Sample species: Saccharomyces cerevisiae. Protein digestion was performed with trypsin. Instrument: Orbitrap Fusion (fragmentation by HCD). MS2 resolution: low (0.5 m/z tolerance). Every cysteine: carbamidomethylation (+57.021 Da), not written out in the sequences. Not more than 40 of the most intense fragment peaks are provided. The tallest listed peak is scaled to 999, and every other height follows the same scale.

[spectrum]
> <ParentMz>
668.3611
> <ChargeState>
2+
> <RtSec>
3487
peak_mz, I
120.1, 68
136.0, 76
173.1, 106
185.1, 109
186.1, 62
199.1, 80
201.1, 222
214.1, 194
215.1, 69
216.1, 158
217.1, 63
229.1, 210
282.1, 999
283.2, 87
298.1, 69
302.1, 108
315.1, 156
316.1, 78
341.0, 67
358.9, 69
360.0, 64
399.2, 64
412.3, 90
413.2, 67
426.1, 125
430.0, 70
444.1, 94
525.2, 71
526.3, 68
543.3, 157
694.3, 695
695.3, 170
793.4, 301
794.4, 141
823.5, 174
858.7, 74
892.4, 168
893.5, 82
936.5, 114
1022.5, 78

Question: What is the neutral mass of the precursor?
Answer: 1334.708 Da, which is the difference m/z − 1.00728 multiplied by 2.

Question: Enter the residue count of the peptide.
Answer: The peptide is 12 residues long.

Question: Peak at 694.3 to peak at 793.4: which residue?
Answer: It works out to 99.1, which fits valine (V) (residue mass 99.1).

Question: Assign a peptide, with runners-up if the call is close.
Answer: {"DLSQVVPSLDPR(+10)": 0.99}

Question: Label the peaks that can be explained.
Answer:
282.1	y2
694.3	y6
793.4	y7
201.1	a2
229.1	b2
695.3	y6 13C
892.4	y8
543.3	b5
794.4	y7 13C
426.1	b4-H2O
185.1	y1
444.1	b4
893.5	y8 13C
316.1	b3
525.2	b5-H2O
298.1	b3-H2O

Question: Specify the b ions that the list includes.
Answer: b2, b3, b4 and b5.

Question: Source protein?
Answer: Cyclin-dependent kinase 1 (CDC28, P00546), residues 256 to 267.